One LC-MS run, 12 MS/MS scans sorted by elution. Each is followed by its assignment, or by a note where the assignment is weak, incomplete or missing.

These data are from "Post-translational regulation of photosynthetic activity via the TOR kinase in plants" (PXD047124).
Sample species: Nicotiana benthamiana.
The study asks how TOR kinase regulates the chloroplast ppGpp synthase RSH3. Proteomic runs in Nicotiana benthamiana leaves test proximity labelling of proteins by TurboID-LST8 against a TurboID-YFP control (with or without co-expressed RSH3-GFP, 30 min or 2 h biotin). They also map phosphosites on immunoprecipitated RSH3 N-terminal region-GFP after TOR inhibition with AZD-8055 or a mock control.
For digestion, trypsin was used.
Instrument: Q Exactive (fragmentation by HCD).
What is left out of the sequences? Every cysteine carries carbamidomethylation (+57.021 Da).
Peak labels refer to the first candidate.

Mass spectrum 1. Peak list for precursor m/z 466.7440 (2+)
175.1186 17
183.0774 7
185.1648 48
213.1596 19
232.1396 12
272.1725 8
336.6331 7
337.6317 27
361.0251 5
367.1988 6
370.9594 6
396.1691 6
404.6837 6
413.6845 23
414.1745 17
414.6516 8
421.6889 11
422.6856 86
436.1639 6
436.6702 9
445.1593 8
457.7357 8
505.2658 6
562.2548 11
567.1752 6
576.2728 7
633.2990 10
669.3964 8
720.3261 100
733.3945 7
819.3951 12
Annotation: 175.1186 (y_1 +R), 232.1396 (y_2 +G), 562.2548 (y_5 +SQD), 633.2990 (y_6 +A), 720.3261 (y_7 +S), 819.3951 (y_8 +V), 213.1596 (b_2 +IV), 185.1648 (a_2), 457.7357 (p-H2O++)
Best candidate: IVSASQDGR [99%]
Modifications: none
Mass error: +1.2 ppm
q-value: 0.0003
Residues the ladder does not order: S5-D7

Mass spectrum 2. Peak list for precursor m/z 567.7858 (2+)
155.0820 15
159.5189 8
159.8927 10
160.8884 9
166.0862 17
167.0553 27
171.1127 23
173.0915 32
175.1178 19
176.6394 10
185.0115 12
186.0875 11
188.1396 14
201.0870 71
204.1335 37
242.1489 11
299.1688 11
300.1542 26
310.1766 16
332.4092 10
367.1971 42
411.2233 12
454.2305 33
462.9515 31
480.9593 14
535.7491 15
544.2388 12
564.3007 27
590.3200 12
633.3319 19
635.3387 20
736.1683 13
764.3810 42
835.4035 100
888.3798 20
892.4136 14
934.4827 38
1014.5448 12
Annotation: 564.3007 (y_6), 635.3387 (y_7 +A), 764.3810 (y_8 +E), 835.4035 (y_9 +A), 934.4827 (y_10 +V), 201.0870 (b_2 +AE), 300.1542 (b_3 +V), 173.0915 (a_2), 171.1127 (int VA)
Best candidate: AEVAEAGTTASK [90%]
Modifications: none
Mass error: +0.5 ppm
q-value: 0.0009
Residues the ladder does not order: A1-E2, G7-K12

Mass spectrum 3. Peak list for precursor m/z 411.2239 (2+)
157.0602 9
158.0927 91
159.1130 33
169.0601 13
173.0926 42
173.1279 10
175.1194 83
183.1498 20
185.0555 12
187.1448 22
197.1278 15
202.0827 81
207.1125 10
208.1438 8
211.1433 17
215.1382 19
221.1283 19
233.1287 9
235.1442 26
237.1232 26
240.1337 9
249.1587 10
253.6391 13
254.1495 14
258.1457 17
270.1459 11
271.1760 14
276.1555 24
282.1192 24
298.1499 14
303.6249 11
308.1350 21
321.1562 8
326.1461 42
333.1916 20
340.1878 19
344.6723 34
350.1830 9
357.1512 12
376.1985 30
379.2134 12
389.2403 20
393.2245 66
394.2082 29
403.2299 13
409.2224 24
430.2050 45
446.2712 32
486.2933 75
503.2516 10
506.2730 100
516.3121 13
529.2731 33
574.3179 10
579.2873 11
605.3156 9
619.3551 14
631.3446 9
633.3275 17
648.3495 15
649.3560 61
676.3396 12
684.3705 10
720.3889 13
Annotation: 276.1555 (y_2 +EK), 389.2403 (y_3 +L), 486.2933 (y_4 +P), 649.3560 (y_5 +Y), 720.3889 (y_6 +A), 173.0926 (b_2 +TA), 258.1457 (y_2-H2O), 631.3446 (y_5-H2O)
Best candidate: TAYPLEK [99%]
Modifications: none
Mass error: +0.2 ppm
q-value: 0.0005
Residues the ladder does not order: E6-K7

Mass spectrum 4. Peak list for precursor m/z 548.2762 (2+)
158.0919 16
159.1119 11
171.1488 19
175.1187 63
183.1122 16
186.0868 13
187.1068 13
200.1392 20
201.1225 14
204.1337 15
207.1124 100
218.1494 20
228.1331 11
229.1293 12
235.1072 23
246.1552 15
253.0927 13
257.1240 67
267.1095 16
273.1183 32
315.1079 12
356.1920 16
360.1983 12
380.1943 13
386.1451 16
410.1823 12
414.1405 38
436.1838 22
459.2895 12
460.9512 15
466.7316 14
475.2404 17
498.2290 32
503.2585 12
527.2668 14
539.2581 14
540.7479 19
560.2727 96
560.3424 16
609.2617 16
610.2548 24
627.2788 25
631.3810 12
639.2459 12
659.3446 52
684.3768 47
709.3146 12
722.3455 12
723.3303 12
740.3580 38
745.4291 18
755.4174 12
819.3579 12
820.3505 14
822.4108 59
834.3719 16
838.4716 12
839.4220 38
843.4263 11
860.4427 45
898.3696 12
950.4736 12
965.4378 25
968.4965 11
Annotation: 498.2290 (y_4), 627.2788 (y_5 +E), 740.3580 (y_6 +I), 839.4220 (y_7 +V), 257.1240 (b_3 +GAQ), 356.1920 (b_4 +V), 228.1331 (y_2-H2O), 609.2617 (y_5-H2O), 722.3455 (y_6-H2O), 723.3303 (y_6-NH3), 475.2404 (y_8-H2O++), 229.1293 (a_3), 380.1943 (int IEH)
Best candidate: GAQVIEHDNL [90%]
Modifications: none
Mass error: +2.0 ppm
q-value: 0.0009
Residues the ladder does not order: G1-Q3, H7-L10

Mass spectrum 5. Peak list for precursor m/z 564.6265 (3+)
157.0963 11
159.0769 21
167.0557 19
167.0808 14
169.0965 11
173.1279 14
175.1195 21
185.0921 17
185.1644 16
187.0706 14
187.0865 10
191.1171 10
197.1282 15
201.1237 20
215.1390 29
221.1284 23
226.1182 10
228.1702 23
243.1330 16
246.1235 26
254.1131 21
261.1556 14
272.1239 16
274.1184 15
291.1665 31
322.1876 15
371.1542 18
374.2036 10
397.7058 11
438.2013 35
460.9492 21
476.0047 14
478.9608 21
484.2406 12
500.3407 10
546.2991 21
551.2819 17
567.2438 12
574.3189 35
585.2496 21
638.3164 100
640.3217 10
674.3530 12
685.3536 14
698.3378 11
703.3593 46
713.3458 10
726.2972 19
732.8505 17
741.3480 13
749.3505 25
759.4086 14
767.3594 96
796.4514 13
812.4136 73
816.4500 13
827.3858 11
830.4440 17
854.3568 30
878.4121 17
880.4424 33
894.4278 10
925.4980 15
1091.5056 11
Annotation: 291.1665 (y_3 +GSK), 438.2013 (y_4 +M[+15.9949]), 551.2819 (y_5 +L), 638.3164 (y_6 +S), 767.3594 (y_7 +E), 880.4424 (y_8 +L), 732.8505 (y_14++), 228.1702 (b_2 +VK), 812.4136 (b_8), 925.4980 (b_9 +L), 374.2036 (y_4-CH4SO), 574.3189 (y_6-CH4SO), 703.3593 (y_7-CH4SO), 749.3505 (y_7-H2O), 816.4500 (y_8-CH4SO), 397.7058 (b_8-H2O++), 254.1131 (int PSS-H2O), 272.1239 (int PSS), 585.2496 (int PSSPSE)
Best candidate: VKPSSPSELESLM[+15.9949]GSK [90%]
Modifications: oxidation on M13
Mass error: +7.6 ppm
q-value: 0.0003
Residues the ladder does not order: V1-K2, P3-E8, G14-K16

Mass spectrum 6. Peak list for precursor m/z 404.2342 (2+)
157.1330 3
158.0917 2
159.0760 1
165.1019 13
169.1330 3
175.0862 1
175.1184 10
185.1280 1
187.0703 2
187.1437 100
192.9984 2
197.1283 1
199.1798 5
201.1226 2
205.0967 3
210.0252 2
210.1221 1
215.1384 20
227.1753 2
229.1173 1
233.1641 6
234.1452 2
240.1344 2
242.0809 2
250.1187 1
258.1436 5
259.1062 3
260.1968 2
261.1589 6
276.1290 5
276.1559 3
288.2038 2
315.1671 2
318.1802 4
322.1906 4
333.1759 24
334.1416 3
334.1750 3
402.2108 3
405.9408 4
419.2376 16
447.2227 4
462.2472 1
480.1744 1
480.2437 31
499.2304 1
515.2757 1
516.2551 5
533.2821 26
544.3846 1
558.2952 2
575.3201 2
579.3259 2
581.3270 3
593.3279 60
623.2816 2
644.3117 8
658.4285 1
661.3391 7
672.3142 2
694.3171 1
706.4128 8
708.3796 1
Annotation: 276.1559 (y_2 +EK), 333.1759 (y_3 +G), 480.2437 (y_4 +F), 593.3279 (y_5 +L), 706.4128 (y_6 +L), 215.1384 (b_2 +TL), 258.1436 (y_2-H2O), 315.1671 (y_3-H2O), 575.3201 (y_5-H2O), 197.1283 (b_2-H2O), 187.1437 (a_2), 159.0760 (int GE-CO), 187.0703 (int GE), 199.1798 (int LL-CO), 205.0967 (int FG), 227.1753 (int LL), 233.1641 (int LF-CO), 261.1589 (int LF), 318.1802 (int LFG), 334.1416 (int FGE), 447.2227 (int LFGE)
Best candidate: TLLFGEK [99%]
Modifications: none
Mass error: +0.1 ppm
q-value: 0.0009
Residues the ladder does not order: E6-K7

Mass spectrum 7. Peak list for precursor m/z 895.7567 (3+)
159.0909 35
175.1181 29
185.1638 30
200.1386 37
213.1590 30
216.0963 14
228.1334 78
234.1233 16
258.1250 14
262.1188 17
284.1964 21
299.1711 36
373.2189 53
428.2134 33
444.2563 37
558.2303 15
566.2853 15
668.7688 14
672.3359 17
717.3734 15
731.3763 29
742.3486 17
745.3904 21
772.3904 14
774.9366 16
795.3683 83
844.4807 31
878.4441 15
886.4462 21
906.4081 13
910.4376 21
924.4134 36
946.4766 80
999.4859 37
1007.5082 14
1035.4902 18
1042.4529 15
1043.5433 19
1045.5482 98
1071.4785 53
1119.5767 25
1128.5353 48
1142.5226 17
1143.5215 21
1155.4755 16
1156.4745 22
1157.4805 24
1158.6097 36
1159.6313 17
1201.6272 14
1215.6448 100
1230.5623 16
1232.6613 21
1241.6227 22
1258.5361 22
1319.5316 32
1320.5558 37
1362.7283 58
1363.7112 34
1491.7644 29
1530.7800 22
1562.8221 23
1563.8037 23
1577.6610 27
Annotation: 795.3683 (y_7), 924.4134 (y_8 +E), 1071.4785 (y_9 +F), 1142.5226 (y_10 +A), 742.3486 (b_6), 999.4859 (b_9 +SVA), 1128.5353 (b_10 +E), 1241.6227 (b_11 +I), 731.3763 (y_7-CH4SO), 906.4081 (y_8-H2O), 910.4376 (b_8-H2O), 1143.5215 (y_10 13C)
Best candidate: AYHEQLSVAEITNSAFEPSSMM[+15.9949]VK [45%]; AYHEQLSVAEITNSAFEPSSM[+15.9949]MVK [45%]
These differ only in where the modification sits.

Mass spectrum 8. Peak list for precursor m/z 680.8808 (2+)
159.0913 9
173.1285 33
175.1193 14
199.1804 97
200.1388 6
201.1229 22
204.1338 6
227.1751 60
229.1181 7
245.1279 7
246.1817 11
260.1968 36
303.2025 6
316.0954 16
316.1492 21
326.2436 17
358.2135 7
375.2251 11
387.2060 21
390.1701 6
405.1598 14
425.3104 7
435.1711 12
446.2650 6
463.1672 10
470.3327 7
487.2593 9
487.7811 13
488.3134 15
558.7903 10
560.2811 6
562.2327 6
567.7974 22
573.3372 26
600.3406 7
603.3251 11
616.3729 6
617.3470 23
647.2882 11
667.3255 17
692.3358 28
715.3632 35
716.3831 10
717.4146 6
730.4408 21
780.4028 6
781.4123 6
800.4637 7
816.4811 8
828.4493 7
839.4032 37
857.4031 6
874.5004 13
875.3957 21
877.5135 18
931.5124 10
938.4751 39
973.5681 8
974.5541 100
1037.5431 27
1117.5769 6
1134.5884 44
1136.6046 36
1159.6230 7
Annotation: 260.1968 (y_2 +IK), 375.2251 (y_3 +D), 488.3134 (y_4 +L), 617.3470 (y_5 +E), 730.4408 (y_6 +L), 877.5135 (y_7 +F), 974.5541 (y_8 +P), 487.7811 (y_8++), 1134.5884 (y_9 +C), 567.7974 (y_9++), 227.1751 (b_2 +LI), 387.2060 (b_3 +C), 558.7903 (y_9-H2O++), 199.1804 (a_2), 201.1229 (int LD-CO), 229.1181 (int LD), 245.1279 (int PF), 358.2135 (int PFL), 405.1598 (int CPF), 600.3406 (int PFLEL), 715.3632 (int PFLELD)
Best candidate: LICPFLELDIK [99%]
Modifications: only the fixed ones
Mass error: -0.1 ppm
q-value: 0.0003
Residues the ladder does not order: I10-K11

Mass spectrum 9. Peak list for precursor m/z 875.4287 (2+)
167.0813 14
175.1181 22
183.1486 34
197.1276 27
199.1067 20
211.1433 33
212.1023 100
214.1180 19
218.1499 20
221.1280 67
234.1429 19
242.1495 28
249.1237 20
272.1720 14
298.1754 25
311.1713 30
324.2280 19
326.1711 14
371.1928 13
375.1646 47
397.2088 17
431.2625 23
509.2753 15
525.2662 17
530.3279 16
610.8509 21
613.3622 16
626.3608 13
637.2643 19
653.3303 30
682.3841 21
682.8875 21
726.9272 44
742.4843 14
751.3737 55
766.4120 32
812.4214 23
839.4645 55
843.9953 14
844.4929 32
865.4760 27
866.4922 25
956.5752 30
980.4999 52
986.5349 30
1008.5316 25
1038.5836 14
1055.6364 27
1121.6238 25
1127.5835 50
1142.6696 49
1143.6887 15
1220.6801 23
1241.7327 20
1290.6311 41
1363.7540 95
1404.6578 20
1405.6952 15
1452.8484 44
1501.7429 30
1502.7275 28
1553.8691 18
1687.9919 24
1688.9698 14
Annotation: 234.1429 (y_2 +SK), 397.2088 (y_3 +Y), 525.2662 (y_4 +Q), 653.3303 (y_5 +Q), 766.4120 (y_6 +L), 865.4760 (y_7 +V), 980.4999 (y_8 +D), 1127.5835 (y_9 +F), 1290.6311 (y_10 +Y), 1404.6578 (y_11 +N), 1501.7429 (y_12 +P), 751.3737 (y_12++), 249.1237 (b_2 +TF), 221.1280 (a_2), 375.1646 (int PNY), 637.2643 (int PNYFD)
Best candidate: TFPNYFDVLQQYSK [99%]
Modifications: none
Mass error: +1.1 ppm
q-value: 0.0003
Residues the ladder does not order: T1-F2, S13-K14
Probable second peptide in the scan: VPTPNVSVVDLVVNVAK, charge 2, m/z 875.51; its peaks: 197.1276 (b_2), 218.1499 (y_2), 298.1754 (b_3), 431.2625 (y_4), 509.2753 (b_5), 530.3279 (y_5), 742.4843 (y_7), 956.5752 (y_9), 1008.5316 (b_10), 1121.6238 (b_11), 1452.8484 (y_14)

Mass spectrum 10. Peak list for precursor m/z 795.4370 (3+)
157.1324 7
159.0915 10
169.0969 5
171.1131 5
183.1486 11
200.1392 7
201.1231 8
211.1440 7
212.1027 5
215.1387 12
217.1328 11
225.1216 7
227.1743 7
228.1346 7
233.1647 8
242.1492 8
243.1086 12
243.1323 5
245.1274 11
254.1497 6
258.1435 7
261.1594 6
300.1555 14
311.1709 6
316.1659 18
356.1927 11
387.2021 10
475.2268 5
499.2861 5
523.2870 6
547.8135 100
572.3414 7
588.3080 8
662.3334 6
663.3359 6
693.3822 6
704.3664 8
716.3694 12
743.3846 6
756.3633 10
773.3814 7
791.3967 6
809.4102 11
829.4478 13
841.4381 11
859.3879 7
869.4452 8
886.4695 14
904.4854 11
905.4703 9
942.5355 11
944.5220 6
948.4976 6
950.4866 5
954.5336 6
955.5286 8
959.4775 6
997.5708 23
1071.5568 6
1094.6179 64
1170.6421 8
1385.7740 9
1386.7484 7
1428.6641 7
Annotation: 572.3414 (y_5), 997.5708 (y_9), 499.2861 (y_9++), 1094.6179 (y_10 +P), 547.8135 (y_10++), 954.5336 (y_18++), 261.1594 (b_2 +FL), 704.3664 (b_6), 791.3967 (b_7 +S), 904.4854 (b_8 +I), 258.1435 (y_2-NH3), 773.3814 (b_7-H2O), 886.4695 (b_8-H2O), 233.1647 (a_2), 316.1659 (int PFA), 387.2021 (int PFAA), 523.2870 (int PPLNT)
Best candidate: FLDTNLSIPFAAPPLNTPSLQK [90%]
Modifications: none
Mass error: +4.4 ppm
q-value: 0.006
Residues the ladder does not order: F1-L2, D3-T4, N5-L6, P9-A12, P14-T17, P18-K22

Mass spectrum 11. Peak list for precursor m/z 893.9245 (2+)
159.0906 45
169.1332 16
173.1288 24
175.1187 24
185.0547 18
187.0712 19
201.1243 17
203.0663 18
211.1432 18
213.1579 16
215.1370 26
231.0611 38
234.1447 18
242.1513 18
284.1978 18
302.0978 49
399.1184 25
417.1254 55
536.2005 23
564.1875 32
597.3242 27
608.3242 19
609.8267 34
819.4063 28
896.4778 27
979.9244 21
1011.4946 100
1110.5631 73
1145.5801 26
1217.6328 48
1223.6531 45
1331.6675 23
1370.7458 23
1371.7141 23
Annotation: 234.1447 (y_2 +SK), 597.3242 (y_5 +YSI), 896.4778 (y_8 +ALD), 1011.4946 (y_9 +D), 1110.5631 (y_10 +V), 1223.6531 (y_11 +L), 231.0611 (b_2 +DD), 302.0978 (b_3 +A), 417.1254 (b_4 +D), 564.1875 (b_5 +F), 399.1184 (b_4-H2O), 203.0663 (a_2), 536.2005 (a_5), 173.1288 (int SI-CO), 187.0712 (int DA), 201.1243 (int SI), 213.1579 (int LV)
Best candidate: DDADFLVDALDYSISK [99%]
Modifications: none
Mass error: +2.0 ppm
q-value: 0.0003
Residues the ladder does not order: A9-D11, Y12-I14, S15-K16

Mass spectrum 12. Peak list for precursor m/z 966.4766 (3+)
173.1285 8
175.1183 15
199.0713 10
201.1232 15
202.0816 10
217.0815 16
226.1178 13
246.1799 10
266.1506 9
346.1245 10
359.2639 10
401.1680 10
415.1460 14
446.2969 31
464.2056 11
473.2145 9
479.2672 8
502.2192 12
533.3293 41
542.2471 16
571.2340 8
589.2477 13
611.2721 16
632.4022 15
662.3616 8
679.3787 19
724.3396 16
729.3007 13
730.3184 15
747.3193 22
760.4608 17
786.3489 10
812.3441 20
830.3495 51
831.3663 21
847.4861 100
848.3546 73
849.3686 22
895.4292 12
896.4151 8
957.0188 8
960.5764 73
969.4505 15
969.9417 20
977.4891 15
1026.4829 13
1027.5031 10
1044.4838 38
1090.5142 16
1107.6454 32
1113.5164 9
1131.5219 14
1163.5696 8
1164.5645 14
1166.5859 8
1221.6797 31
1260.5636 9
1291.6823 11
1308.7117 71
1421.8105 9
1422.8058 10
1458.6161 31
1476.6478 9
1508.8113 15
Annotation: 246.1799 (y_2 +VK), 359.2639 (y_3 +L), 446.2969 (y_4 +S), 533.3293 (y_5 +S), 632.4022 (y_6 +V), 760.4608 (y_7 +Q), 847.4861 (y_8 +S), 960.5764 (y_9 +I), 1107.6454 (y_10 +F), 1221.6797 (y_11 +N), 1308.7117 (y_12 +S), 1421.8105 (y_13 +I), 1508.8113 (y_14 +S), 401.1680 (b_4), 502.2192 (b_5 +T), 589.2477 (b_6 +S), 747.3193 (b_8 +SA), 848.3546 (b_9 +T), 1044.4838 (b_11 +PV), 1131.5219 (b_12 +S), 1260.5636 (b_13 +E), 1476.6478 (b_15 +ES), 1291.6823 (y_12-NH3), 571.2340 (b_6-H2O), 729.3007 (b_8-H2O), 830.3495 (b_9-H2O), 1026.4829 (b_11-H2O), 1113.5164 (b_12-H2O), 1458.6161 (b_15-H2O), 173.1285 (int SI-CO), 199.0713 (int SE-H2O), 201.1232 (int SI), 202.0816 (int SN), 217.0815 (int SE), 346.1245 (int SEE), 542.2471 (int PVSEE), 1422.8058 (y_13 13C)
Best candidate: SPSETSSATPVSEESISNFISQVSSLVK [95%]
Modifications: none
Mass error: -3.8 ppm
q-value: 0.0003
Residues the ladder does not order: S1-E4, S7-A8, P10-V11, V27-K28